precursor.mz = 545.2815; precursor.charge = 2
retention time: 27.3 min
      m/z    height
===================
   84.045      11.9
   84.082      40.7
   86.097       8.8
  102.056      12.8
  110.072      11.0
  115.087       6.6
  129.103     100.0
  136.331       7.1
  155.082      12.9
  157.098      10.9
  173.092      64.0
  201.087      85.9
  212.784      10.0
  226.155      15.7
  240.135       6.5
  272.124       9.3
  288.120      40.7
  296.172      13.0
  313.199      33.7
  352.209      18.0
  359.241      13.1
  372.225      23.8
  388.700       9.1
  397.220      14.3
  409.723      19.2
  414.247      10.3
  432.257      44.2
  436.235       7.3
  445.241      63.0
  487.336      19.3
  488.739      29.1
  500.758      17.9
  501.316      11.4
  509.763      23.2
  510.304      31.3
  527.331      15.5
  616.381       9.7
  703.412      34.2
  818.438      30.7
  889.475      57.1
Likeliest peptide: AEADSEKARL (prob. 99%)
Chemical formula: C44H76N14O18
Theoretical neutral mass: 1088.5462 Da
Mass error: +2.1 ppm
Explained intensity: 54%
Bond coverage: 7 of 9
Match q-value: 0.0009
Protein: Outer dense fiber protein 2 (ODF2, Q5BJF6)
Position in protein: 298-307
Taxon: Homo sapiens
Observed mass: 1088.548 Da
What each peak is: 359.241: y3 +ARL, 487.336: y4 +K, 616.381: y5 +E, 703.412: y6 +S, 352.209: y6^2, 818.438: y7 +D, 409.723: y7^2, 889.475: y8 +A, 445.241: y8^2, 509.763: y9^2 +E, 201.087: b2 +AE, 272.124: b3 +A, 436.235: y8-18^2, 500.758: y9-18^2, 173.092: a2, 84.045: immonium E-18, 84.082: immonium K-17, 86.097: immonium L/I, 102.056: immonium E

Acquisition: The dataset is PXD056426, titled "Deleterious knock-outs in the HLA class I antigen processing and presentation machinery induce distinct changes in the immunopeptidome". The sample material stems from Homo sapiens. Recorded for this sample: strain: HAP1; material: cultured cells; extract: HLA class I immunopeptides (W6/32 immunoprecipitation). Peptides analyzed as is, no protease digest. MS instrument: Q Exactive HF | fragmentation: HCD.